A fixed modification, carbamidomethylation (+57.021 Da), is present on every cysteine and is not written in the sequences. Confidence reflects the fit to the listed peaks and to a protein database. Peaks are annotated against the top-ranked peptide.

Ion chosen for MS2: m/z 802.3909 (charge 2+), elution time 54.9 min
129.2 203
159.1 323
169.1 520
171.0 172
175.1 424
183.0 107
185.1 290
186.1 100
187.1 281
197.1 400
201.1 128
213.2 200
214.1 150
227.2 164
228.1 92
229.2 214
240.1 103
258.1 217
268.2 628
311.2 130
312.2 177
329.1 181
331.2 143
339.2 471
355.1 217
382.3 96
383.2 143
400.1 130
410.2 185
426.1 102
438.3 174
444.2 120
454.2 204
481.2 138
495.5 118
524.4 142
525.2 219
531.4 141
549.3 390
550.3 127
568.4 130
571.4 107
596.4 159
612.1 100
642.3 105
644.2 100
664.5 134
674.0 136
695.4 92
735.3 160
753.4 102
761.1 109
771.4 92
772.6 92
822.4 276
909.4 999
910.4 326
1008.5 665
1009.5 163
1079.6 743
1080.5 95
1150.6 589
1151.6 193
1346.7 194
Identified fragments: y1 at 175.1, y4 at 549.3, y6 at 735.3, y7 at 822.4, y8 at 909.4, y9 at 1008.5, y10 at 1079.6, y11 at 1150.6, y13 at 1346.7, y13++ at 674.0, b2 at 187.1, b3 at 258.1, b4 at 355.1, b5 at 454.2, b6 at 525.2, b7 at 596.4, b8 at 695.4, b2-H2O at 169.1, b3-H2O at 240.1, a2 at 159.1, a7 at 568.4, y4 13C at 550.3, y8 13C at 910.4, y9 13C at 1009.5, y10 13C at 1080.5, y11 13C at 1151.6
Match: DAAPVAAVSSADLCTR
Probability: 99%
Modifications: only the fixed ones | Theoretical neutral mass: 1602.7672 Da | Mass error: +0.0 ppm | Explained intensity: 55%

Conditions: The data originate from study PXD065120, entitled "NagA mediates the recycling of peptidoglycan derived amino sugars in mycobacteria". The analysed material came from Mycolicibacterium smegmatis. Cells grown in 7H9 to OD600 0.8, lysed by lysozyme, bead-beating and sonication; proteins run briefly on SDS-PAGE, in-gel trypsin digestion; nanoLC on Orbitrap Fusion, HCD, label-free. The sample: material: whole cells; medium: Middlebrook 7H9; time: mid-exponential phase (OD600 0.8); genotype: wild type. Digest: trypsin. What were the spectra measured on? Orbitrap Fusion. Fragments were measured at unit resolution, so match them within 0.5 m/z.